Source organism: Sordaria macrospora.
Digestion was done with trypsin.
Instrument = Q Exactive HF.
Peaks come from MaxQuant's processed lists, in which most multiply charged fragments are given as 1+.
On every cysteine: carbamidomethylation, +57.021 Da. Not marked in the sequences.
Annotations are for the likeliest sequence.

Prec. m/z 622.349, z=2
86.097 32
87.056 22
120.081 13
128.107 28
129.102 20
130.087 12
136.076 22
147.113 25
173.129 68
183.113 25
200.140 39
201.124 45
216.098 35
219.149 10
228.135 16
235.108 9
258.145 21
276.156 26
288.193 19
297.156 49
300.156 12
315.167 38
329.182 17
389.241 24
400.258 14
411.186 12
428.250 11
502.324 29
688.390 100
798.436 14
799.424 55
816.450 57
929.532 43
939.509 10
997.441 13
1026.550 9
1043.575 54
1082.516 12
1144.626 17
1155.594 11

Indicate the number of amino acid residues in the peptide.
Peptide length = 11 residues.

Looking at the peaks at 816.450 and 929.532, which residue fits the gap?
Measured gap 113.082 versus residue mass 113.084: a match to leucine or isoleucine (L/I).

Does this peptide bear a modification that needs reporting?
Negative.

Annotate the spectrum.
y1 +K 147.113; y2 +E 276.156; y3 +L 389.241; y4 +L 502.324; y6 +GE 688.390; y7 +Q 816.450; y8 +L 929.532; y9 +N 1043.575; y10 +T 1144.626; b2 +VT 201.124; b3 +N 315.167; b4 +L 428.250; y1-H2O 129.102; y1-NH3 130.087; y2-H2O 258.145; y7-H2O 798.436; y7-NH3 799.424; y9-NH3 1026.550; b2-H2O 183.113; b3-H2O 297.156; a2 173.129; a4 400.258; internal-NL-CO 200.140; internal-TN 216.098; internal-NL 228.135; internal-GEL 300.156; internal-TNL 329.182; imm(L/I) 86.097; imm(N) 87.056

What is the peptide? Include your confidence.
VTNLQGELLEK - 99%